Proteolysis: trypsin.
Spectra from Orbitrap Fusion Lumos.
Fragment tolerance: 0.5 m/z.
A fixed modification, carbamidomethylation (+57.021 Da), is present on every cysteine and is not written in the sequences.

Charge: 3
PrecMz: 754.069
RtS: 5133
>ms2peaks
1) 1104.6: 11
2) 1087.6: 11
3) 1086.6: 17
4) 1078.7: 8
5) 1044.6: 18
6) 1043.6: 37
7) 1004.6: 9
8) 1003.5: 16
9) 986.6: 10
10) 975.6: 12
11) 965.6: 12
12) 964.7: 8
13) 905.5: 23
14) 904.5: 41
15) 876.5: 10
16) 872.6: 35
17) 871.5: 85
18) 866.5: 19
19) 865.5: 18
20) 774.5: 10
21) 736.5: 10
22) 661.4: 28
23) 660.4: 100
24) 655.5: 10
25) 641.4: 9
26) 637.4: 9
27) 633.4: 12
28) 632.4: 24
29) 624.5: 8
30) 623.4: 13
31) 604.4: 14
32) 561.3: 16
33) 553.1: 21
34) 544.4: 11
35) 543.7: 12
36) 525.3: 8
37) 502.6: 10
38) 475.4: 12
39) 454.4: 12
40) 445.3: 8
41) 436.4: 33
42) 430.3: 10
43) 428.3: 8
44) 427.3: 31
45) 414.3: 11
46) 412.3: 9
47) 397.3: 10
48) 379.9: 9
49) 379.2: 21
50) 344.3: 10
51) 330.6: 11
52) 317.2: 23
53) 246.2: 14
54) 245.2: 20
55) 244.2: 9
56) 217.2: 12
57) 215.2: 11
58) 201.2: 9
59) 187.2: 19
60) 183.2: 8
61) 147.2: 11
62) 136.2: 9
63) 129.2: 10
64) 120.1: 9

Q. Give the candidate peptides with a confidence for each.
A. REGAFVPFVTLGDPGIEQSLK [confident, 99%]

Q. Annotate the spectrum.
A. 147.2 y1 +K, 475.4 y4 +QSL, 604.4 y5 +E, 774.5 y7 +GI, 871.5 y8 +P, 436.4 y8²⁺, 986.6 y9 +D, 1043.6 y10 +G, 414.3 b4, 561.3 b5 +F, 660.4 b6 +V, 379.2 b7²⁺ +P, 904.5 b8 +F, 1003.5 b9 +V, 502.6 b9²⁺, 1104.6 b10 +T, 553.1 b10²⁺, 129.2 a1, 632.4 a6, 876.5 a8, 975.6 a9, 120.1 Imm-F, 661.4 b6 M+1, 872.6 y8 M+1, 905.5 b8 M+1, 1004.6 b9 M+1, 1044.6 y10 M+1

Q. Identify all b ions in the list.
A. b4, b5, b6, b7, b8, b9 and b10.

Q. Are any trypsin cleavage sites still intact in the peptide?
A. 1; cleavage was missed after R1.